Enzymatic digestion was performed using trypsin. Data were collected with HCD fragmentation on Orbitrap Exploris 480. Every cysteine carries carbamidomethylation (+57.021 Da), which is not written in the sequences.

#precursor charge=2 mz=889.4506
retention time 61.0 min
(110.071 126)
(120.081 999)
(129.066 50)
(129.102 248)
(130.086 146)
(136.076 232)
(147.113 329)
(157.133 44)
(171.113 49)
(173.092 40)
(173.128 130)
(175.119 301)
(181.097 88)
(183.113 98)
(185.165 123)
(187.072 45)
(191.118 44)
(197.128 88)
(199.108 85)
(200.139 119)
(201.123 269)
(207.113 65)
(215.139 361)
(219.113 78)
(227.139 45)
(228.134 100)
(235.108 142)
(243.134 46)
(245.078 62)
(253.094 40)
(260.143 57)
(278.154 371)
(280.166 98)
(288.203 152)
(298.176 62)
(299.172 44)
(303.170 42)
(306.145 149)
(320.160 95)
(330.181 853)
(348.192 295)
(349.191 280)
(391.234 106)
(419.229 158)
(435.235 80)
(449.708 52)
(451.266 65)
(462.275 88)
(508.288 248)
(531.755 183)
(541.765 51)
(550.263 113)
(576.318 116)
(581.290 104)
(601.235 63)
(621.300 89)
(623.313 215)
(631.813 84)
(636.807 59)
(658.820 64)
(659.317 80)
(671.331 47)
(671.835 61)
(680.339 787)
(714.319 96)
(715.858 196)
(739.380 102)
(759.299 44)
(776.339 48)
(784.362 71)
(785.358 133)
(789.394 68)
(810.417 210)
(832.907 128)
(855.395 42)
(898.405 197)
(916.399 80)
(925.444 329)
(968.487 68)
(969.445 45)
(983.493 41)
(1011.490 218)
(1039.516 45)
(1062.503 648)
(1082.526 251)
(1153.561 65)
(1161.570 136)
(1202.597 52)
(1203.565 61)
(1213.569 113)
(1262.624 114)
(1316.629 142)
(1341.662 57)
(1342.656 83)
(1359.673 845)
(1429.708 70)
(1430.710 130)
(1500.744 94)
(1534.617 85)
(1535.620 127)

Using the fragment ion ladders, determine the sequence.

Neutral precursor mass: 1776.887 Da, from m/z 889.4506 at charge 2+.

y series, read from the C-terminus, starting from water plus a proton (19.018):
y1 147.113: +128.095 = K
y2 278.154: +131.041 = M
y3 349.191: +71.037 = A
y4 462.275: +113.084 = L/I
y5 576.318: +114.043 = N
y6 739.380: +163.062 = Y
y7 810.417: +71.037 = A
y8 925.444: +115.027 = D
y9 1062.503: +137.059 = H
y10 1161.570: +99.067 = V
y11 1262.624: +101.054 = T
y12 1359.673: +97.049 = P
y13 1430.710: +71.037 = A
End of the y ladder to MH+: 347.18 = a gap, left open

b ladder as read from the N-terminus, with a proton (1.007) as the base:
b2 201.123: +200.116 = perhaps L/I + S, or T + V (order unknown)
b3 348.192: +147.069 = F
b4 419.229: +71.037 = A
b ion 968.487: +549.258 = a gap, left open
b ion 1039.516: +71.029 = A
b ion 1316.629: +277.113 = perhaps N + Y (order unknown)
b ion 1429.708: +113.079 = L/I
b ion 1500.744: +71.036 = A
Last b ion to whole peptide (MH+, less water): 259.14 = perhaps K + M (order unknown)

From these steps alone: [gap 200.116]FAPTVHDAYNLAMK. Leu and Ile weigh the same, so both are written L.

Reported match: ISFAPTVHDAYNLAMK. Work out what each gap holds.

200.116: IS, 200.116 by calculation
Total: 1776.887 Da calculated, 1776.887 Da from the precursor.

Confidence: 99%
Fragment annotation: 120.081 = F immonium, 330.181 = b3-H2O, 1359.673 = y12, 680.339 = y12²⁺, 1062.503 = y9, 278.154 = y2, 925.444 = y8, 147.113 = y1, 348.192 = b3, 349.191 = y3, 201.123 = b2, 129.102 = y1-H2O, 136.076 = Y immonium, 810.417 = y7, 715.858 = y13²⁺, 531.755 = y9²⁺, 419.229 = b4, 306.145 = internal SFA, 130.086 = y1-NH3, 235.108 = internal SF, 1316.629 = b12, 1161.570 = y10, 1430.710 = y13, 173.128 = a2, 832.907 = y15²⁺, 110.071 = H immonium, 200.139 = internal NL-CO, 576.318 = y5, 1262.624 = y11, 550.263 = internal PTVHD, 391.234 = a4, 581.290 = y10²⁺, 739.380 = y6, 228.134 = internal NL, 183.113 = b2-H2O, 280.166 = internal PTV-H2O, 1500.744 = b14, 621.300 = internal PTVHDA, 181.097 = internal PT-H2O, 462.275 = y4, 199.108 = internal PT, 631.813 = y11²⁺, 1342.656 = y12-NH3, 659.317 = b12²⁺ iso1, 435.235 = internal PTVH, 219.113 = internal FA, 1429.708 = b13, 789.394 = y14²⁺, 968.487 = b9, 207.113 = internal SF-CO, 658.820 = b12²⁺, 298.176 = internal PTV, 671.835 = y12-H2O²⁺ iso1, 1341.662 = y12-H2O, 260.143 = y2-H2O, 171.113 = internal PT-CO, 671.331 = y12-H2O²⁺, 187.072 = internal DA, 1039.516 = b10, 299.172 = internal NLA, 191.118 = internal FA-CO, 253.094 = internal HD